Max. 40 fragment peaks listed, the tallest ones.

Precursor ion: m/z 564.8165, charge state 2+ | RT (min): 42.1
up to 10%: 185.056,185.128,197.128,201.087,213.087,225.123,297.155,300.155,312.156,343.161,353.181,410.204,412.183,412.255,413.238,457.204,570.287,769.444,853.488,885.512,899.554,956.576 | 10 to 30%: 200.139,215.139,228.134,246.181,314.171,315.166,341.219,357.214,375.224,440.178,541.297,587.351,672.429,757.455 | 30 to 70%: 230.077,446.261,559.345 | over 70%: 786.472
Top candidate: DGGINLIAEVK
Estimated probability: 0.99
Modified residues: none
Chemical formula: C49H85N13O17
Monoisotopic mass: 1127.6186 Da
Error: -0.2 ppm
Matched intensity: 78%
From protein: Indole-3-glycerol phosphate synthase (trpC, Q8KBW1)
Position in protein: 48-58
Neutral mass: 1127.618 Da
Fragment assignments:
  185.128 int IA
  200.139 int IN-28
  201.087 int AE
  228.134 int IN
  230.077 b(3)
  246.181 y(2)
  300.155 int AEV
  314.171 int IAE
  315.166 a(4)
  341.219 int INL
  343.161 b(4)
  357.214 y(3)-18
  375.224 y(3)
  412.255 int NLIA
  413.238 int IAEV
  440.178 b(5)-17
  446.261 y(4)
  457.204 b(5)
  559.345 y(5)
  570.287 b(6)
  672.429 y(6)
  769.444 y(7)-17
  786.472 y(7)
  899.554 y(8)
  956.576 y(9)
Probably co-isolated: ELQGLGLEIR (2+), giving b(5) 541.297, y(5) 587.351, y(7) 757.455, y(8) 885.512

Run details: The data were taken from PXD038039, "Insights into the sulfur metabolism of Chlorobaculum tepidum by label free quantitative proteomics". Derived from Chlorobaculum tepidum TLS. Experimental condition: material: extracellular sulfur globules; time: 40 hours post incubation. Protein digestion was performed with trypsin. Fragmentation = HCD.